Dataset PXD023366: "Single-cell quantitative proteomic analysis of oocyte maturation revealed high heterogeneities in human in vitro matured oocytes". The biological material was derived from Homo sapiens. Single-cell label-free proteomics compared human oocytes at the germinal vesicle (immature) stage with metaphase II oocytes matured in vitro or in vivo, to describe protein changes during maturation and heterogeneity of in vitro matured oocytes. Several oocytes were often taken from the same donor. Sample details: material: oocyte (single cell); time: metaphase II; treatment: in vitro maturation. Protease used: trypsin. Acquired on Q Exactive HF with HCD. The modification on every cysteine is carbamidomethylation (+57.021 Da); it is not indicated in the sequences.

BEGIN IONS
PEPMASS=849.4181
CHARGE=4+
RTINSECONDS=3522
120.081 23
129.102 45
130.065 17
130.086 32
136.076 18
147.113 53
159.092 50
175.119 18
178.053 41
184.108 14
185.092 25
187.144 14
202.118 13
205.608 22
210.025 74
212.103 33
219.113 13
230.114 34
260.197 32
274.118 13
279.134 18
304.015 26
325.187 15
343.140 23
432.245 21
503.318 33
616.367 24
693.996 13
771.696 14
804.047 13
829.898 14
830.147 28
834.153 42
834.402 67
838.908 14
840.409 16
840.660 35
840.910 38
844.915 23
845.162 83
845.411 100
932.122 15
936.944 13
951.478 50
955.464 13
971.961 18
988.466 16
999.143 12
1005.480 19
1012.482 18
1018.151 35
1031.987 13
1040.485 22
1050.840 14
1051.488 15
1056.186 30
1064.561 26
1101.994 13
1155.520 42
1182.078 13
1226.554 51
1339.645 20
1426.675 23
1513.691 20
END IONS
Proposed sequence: QTIGNSCGTIGLIHAVANNQDKLGFEDGSVLK and a potassium ion in place of a proton (+37.956 Da), position not fixed by the fragments 0.40
Peak annotations:
845.411 → precursor-17^4 isotope
845.162 → precursor-17^4
834.402 → b24^3
147.113 → y1
951.478 → y9
129.102 → y1-18
1018.151 → y29^3
230.114 → b2
212.103 → b2-18
503.318 → y5
260.197 → y2
130.086 → y1-17
1064.561 → y10
120.081 → immonium F
844.915 → precursor-18^4
1040.485 → y19^2
971.961 → y18^2
932.122 → y26^3
325.187 → b3-18
838.908 → b17-17^2
202.118 → a2
693.996 → y19^3
1101.994 → b21^2
1031.987 → y19-17^2
1182.078 → y22^2
999.143 → y28^3